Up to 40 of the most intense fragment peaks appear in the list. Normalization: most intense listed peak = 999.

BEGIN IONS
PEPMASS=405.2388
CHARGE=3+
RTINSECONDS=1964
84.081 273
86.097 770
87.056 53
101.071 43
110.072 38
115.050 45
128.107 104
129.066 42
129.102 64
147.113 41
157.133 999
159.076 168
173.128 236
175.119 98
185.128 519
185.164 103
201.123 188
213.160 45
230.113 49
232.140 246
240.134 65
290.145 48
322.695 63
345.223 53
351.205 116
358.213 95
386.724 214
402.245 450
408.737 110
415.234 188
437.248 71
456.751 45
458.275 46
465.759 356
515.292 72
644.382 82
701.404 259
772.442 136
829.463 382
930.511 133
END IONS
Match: ALVTGAGK(gg)GIGR
Confidence: 0.99
Lower-ranked matches: none close
Modified residues: a diglycine remnant of ubiquitin on K8; Elemental formula: C51H92N18O16; Calculated monoisotopic mass: 1212.6939 Da; Backbone bonds with an ion: 10 of 11; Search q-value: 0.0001; Observed mass: 1212.695 Da
Explained peaks: 86.10 imm(L/I), 101.07 internal-GA-CO, 129.07 internal-GA, 157.13 a2+, 159.08 internal-TG, 173.13 internal-VT-CO, 175.12 y1+, 185.13 b2+, 185.16 internal-LV-CO, 201.12 internal-VT, 213.16 internal-LV, 230.11 internal-TGA, 232.14 y2+, 322.70 y5++, 345.22 y3+, 351.21 y6++, 386.72 y7++, 402.25 y4+, 415.23 y8++, 456.75 y9-H2O++, 465.76 y9++, 515.29 y10++, 644.38 y5+, 701.40 y6+, 772.44 y7+, 829.46 y8+, 930.51 y9+

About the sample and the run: The sample analysed here came from Mus musculus. Recorded for this sample: material: macrophages; treatment: lipopolysaccharide; extract: K-ε-GG ubiquitin remnant peptide enrichment. The peptides result from digestion with trypsin. Recorded with HCD fragmentation (instrument: Q Exactive).